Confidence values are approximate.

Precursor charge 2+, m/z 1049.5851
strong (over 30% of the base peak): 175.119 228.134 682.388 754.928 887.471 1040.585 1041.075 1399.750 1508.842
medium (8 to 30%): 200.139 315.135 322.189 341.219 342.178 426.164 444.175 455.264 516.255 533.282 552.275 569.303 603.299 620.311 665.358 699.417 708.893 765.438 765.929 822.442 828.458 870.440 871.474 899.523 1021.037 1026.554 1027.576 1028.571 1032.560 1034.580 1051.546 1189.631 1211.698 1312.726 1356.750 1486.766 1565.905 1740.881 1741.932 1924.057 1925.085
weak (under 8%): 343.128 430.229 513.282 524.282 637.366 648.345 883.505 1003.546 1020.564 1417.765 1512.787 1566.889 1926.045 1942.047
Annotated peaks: y_1 at 175.119, a_2 at 200.139, b_2 at 228.134, y_2 at 322.189, b_3 at 341.219, int(INN) at 342.178, b_4 at 455.264, y_9-H2O^2 at 513.282, y_4-NH3 at 516.255, y_4 at 533.282, b_5-NH3 at 552.275, b_5 at 569.303, y_5-NH3 at 603.299, y_5 at 620.311, b_6-NH3 at 665.358, b_6 at 682.388, y_12^2 at 708.893, y_13^2 at 765.438, y_14^2 at 822.442, y_8-NH3 at 870.440, y_8 at 887.471, y_9-NH3 at 1026.554, precursor-H2O^2 at 1040.585, precursor-NH3^2 at 1041.075, y_10-NH3 at 1189.631, b_10 at 1211.698, y_12-NH3 at 1399.750, b_14 at 1565.905, b_17 at 1924.057
Possible identities:
* [+57.0215]-GLINNLPLYRPGISPNFR (likely)
Observed mass: 2097.156 Da

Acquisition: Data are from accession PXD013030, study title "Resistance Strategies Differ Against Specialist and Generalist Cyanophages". Experimental condition: organism: Synechococcus; treatment: cyanophage infection. Proteins were subjected to digestion with trypsin. Acquired on Q Exactive with HCD.